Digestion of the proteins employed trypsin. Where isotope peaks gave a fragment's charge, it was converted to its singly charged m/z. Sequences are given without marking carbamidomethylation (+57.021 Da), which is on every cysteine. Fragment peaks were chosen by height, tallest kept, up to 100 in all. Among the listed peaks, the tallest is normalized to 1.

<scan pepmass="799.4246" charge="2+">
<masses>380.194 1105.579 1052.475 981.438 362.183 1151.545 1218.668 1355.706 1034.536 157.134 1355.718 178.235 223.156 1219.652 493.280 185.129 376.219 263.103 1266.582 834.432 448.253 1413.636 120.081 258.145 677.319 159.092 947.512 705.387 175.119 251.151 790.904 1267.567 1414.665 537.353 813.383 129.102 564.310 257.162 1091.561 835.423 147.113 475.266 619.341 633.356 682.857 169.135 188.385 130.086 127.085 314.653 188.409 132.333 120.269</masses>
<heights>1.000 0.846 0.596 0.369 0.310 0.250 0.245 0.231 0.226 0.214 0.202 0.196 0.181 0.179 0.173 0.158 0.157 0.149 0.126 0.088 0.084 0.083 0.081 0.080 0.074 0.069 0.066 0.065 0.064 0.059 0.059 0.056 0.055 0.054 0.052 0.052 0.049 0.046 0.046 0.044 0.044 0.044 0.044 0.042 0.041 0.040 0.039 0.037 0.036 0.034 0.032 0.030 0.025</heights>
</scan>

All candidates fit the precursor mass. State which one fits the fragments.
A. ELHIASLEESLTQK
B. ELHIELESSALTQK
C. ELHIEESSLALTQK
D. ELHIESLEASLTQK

Candidate A: ELHIASLEESLTQK. Matches (b and y ions) = 12 for A, 7 for B, 7 for C and 7 for D.

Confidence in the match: 99%
Fragment ions: 129.102 y1-H2O | 130.086 y1-NH3 | 147.113 y1 | 157.134 int(IA-CO) | 185.129 int(IA) | 223.156 int(LH-CO) | 251.151 int(LH) | 257.162 y2-H2O | 258.145 y2-NH3 | 362.183 b3-H2O | 376.219 y3 | 380.194 b3 | 475.266 b4-H2O | 493.280 b4 | 564.310 b5 | 705.387 y6 | 790.904 precursor-NH3 2+ | 834.432 y7 | 947.512 y8 | 1034.536 y9 | 1105.579 y10 | 1218.668 y11 | 1355.718 y12